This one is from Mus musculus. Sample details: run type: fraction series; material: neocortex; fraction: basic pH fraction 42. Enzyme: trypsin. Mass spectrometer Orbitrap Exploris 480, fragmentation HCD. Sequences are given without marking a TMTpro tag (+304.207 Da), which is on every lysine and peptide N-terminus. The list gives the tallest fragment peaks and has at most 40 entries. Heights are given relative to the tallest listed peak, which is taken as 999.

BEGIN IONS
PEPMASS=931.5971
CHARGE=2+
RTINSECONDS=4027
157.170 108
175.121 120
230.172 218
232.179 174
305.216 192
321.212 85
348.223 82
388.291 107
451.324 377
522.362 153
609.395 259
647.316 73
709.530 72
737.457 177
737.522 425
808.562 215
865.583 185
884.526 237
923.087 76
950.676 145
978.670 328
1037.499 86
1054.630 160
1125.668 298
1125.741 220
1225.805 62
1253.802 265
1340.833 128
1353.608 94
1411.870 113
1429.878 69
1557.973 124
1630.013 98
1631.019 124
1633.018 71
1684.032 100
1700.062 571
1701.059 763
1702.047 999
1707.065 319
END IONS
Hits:
1) KAGIFQSAK	99%
Mods: only the fixed ones | Elemental formula: C67[13C]21H147N15[15N]6O21 | Error: +10.2 ppm | Matched intensity: 48% | Cleavages seen: 8 of 8 | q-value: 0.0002 | Protein match: Cytochrome c oxidase subunit 6C (Cox6c, Q9CPQ1) | Taxon: Mus musculus | Precursor neutral mass: 1861.180 Da
Assignments: y1 at 451.32 | y2 at 522.36 | y3 at 609.40 | y4 at 737.46 | y5 at 884.53 | y7 at 1054.63 | y8 at 1125.67 | b1 at 737.52 | b2 at 808.56 | b3 at 865.58 | b4 at 978.67 | b5 at 1125.74 | b6 at 1253.80 | b7 at 1340.83 | b8 at 1411.87 | a1 at 709.53 | a4 at 950.68 | a6 at 1225.81 | p-NH3 2+ at 923.09 | cleaved tag at 305.22